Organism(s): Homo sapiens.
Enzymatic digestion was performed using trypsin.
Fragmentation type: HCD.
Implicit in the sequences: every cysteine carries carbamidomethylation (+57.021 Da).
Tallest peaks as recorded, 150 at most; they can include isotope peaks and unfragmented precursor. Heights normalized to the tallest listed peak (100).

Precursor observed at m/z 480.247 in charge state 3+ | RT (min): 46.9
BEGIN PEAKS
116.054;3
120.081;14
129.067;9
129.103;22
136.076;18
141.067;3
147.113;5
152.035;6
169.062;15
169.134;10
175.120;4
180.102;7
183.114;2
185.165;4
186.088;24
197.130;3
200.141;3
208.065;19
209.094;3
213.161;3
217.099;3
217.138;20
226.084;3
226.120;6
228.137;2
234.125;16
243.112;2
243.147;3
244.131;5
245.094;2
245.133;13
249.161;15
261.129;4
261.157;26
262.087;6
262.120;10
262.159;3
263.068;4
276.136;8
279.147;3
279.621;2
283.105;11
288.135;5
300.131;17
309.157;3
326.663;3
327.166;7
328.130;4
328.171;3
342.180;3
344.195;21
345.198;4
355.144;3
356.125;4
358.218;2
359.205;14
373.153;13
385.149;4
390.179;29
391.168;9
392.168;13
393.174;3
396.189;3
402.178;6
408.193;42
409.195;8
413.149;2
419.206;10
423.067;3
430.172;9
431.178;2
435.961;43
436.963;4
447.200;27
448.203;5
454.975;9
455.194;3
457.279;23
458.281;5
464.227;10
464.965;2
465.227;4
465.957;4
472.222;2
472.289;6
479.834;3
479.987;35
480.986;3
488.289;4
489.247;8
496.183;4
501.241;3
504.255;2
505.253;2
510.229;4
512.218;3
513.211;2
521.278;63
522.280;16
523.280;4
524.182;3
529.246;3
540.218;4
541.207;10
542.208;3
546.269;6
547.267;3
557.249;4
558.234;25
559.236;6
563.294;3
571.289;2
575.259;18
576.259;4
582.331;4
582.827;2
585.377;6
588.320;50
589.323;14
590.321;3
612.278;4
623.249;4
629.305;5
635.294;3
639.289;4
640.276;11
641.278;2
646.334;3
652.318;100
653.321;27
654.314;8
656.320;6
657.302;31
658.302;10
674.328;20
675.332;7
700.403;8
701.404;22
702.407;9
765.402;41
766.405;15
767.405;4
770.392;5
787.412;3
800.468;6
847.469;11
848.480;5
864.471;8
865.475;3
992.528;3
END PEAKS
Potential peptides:
#1 GQNFQVLMIM(ox)NK | 99%
Formula: C62H103N17O18S2 | Calculated monoisotopic mass: 1437.7108 Da | Matched intensity: 69% | Bond coverage: 10 of 11 | Source protein: Protein-glutamine gamma-glutamyltransferase E (TGM3, Q08188) | Residues: 35-46 | Precursor neutral mass: 1437.719 Da | Order taken from the database: G1-Q2
Peak annotations: 147.113 y1, 261.157 y2, 408.193 y3, 521.278 y4, 652.318 y5, 326.663 y5^2, 765.402 y6, 864.471 y7, 992.528 y8, 186.088 b2, 300.131 b3, 447.200 b4, 575.259 b5, 674.328 b6, 787.412 b7, 129.103 y1-H2O, 243.147 y2-H2O, 244.131 y2-NH3, 344.195 y3-CH4SO, 390.179 y3-H2O, 391.168 y3-NH3, 457.279 y4-CH4SO, 504.255 y4-NH3, 588.320 y5-CH4SO, 635.294 y5-NH3, 701.404 y6-CH4SO, 800.468 y7-CH4SO, 169.062 b2-NH3, 283.105 b3-NH3, 430.172 b4-NH3, 557.249 b5-H2O, 558.234 b5-NH3, 656.320 b6-H2O, 657.302 b6-NH3, 770.392 b7-NH3, 419.206 a4, 547.267 a5, 646.334 a6, 185.165 int VL-CO, 200.141 int QV-CO, 213.161 int VL, 217.138 int LM-CO, 228.137 int QV, 234.125 int NF-CO, 243.112 int QN, 245.133 int LM, 261.129 int IM(ox), 262.087 int M(ox)N, 262.120 int NF, 276.136 int FQ, 358.218 int LMI, 392.168 int MIM(ox), 488.289 int FQVL, 489.247 int NFQV, 505.253 int LMIM(ox), 120.081 imm F, 262.159 y2 isotope, 345.198 y3-CH4SO isotope, 393.174 int MIM(ox) isotope, 409.195 y3 isotope, 431.178 b4-NH3 isotope, 448.203 b4 isotope, 458.281 y4-CH4SO isotope, 522.280 y4 isotope, 523.280 y4 2nd isotope, 559.236 b5-NH3 isotope, 576.259 b5 isotope, 589.323 y5-CH4SO isotope, 590.321 y5-CH4SO 2nd isotope, 653.321 y5 isotope, 658.302 b6-NH3 isotope, 675.332 b6 isotope, 702.407 y6-CH4SO isotope, 766.405 y6 isotope, 767.405 y6 2nd isotope, 865.475 y7 isotope